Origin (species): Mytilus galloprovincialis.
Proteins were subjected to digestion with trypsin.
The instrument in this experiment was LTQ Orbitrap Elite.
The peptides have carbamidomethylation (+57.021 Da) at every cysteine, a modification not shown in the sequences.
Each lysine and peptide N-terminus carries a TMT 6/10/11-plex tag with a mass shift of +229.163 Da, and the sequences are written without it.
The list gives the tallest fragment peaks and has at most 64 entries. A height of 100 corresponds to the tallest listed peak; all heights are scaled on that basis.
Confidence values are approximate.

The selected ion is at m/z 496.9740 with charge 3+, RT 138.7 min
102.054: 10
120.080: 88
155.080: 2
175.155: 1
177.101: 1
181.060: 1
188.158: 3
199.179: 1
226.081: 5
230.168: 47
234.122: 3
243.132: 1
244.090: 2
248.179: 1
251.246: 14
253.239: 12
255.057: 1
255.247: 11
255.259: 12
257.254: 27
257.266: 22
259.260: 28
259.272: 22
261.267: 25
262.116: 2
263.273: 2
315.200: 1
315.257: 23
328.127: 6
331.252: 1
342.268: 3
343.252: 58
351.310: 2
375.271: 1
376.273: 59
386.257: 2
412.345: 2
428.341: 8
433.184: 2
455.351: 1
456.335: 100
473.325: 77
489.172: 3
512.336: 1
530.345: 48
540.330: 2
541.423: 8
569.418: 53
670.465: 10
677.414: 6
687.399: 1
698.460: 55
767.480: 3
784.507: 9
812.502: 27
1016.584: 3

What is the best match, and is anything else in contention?
ILIENFGPK
Confidence: 99%
Close rivals: none found

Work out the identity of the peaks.
E immonium: 102.054
F immonium: 120.080
int(GP): 155.080
int(EN-H2O): 226.081
tag ion: 230.168
int(NF-CO): 234.122
int(IE): 243.132
int(EN): 244.090
int(NF): 262.116
a1: 315.257
b1: 343.252
y1: 376.273
a2: 428.341
b2: 456.335
y2: 473.325
y3-H2O: 512.336
y3: 530.345
a3: 541.423
b3: 569.418
a4: 670.465
y4: 677.414
b4: 698.460
a5: 784.507
b5: 812.502
b7: 1016.584

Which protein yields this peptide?
Vitellogenin domain-containing protein (MGAL_10B068583, A0A8B6DJL7), residues 564 to 572.

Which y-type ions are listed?
y1, y2, y3 and y4.